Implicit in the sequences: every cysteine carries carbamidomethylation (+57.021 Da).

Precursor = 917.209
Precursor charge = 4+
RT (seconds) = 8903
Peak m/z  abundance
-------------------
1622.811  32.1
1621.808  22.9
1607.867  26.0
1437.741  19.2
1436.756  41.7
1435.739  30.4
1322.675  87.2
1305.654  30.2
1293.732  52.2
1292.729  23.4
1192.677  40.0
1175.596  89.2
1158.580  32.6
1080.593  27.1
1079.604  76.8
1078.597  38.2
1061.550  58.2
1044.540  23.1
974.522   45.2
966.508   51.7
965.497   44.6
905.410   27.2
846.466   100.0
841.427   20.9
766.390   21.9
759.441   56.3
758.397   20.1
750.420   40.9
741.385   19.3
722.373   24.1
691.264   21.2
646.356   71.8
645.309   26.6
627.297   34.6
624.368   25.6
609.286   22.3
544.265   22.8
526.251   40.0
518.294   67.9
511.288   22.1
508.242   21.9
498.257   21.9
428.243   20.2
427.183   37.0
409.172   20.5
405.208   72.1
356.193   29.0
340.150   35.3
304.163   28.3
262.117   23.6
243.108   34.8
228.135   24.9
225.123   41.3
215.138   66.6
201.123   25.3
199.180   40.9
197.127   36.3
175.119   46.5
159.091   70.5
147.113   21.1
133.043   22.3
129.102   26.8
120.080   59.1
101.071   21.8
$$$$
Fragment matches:
* 175.119 = y1 +R
* 304.163 = y2 +E
* 405.208 = y3 +T
* 518.294 = y4 +L
* 646.356 = y5 +Q
* 759.441 = y6 +L
* 846.466 = y7 +S
* 974.522 = y8 +Q
* 1061.550 = y9 +S
* 1175.596 = y10 +N
* 1322.675 = y11 +F
* 1435.739 = y12 +L
* 1621.808 = y13 +W
* 544.265 = b5
* 645.309 = b6 +T
* 758.397 = b7 +L
* 1044.540 = y9-NH3
* 1158.580 = y10-NH3
* 1305.654 = y11-NH3
* 225.123 = b2-H2O
* 340.150 = b3-H2O
* 427.183 = b4-H2O
* 526.251 = b5-H2O
* 627.297 = b6-H2O
* 841.427 = b8-H2O
* 215.138 = a2
* 201.123 = VT internal
* 228.135 = NI internal
* 243.108 = GAN internal
* 262.117 = FN internal
* 356.193 = NIQ internal
* 101.071 = Q immonium
* 120.080 = F immonium
* 133.043 = C(cam) immonium
* 159.091 = W immonium
* 1622.811 = y13 isotope
Best candidate: ELDSVTLTCLSNDIGANIQWLFNSQSLQLTER (confidence 99%)
PTMs: only the fixed ones
Molecular formula: C158H253N43O55S
Backbone bonds with an ion: 16 of 31
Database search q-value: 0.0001
Protein match: Cell adhesion molecule CEACAM1 (Ceacam1, P31809)
Protein positions: 338-369
Taxon: Mus musculus
Observed mass: 3664.807 Da

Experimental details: The sample was prepared from Mus musculus. Sample conditions: genotype: wild type; material: bladder; extract: integral membrane fraction (carbonate-extracted); time: adult. Protease for the digest: trypsin.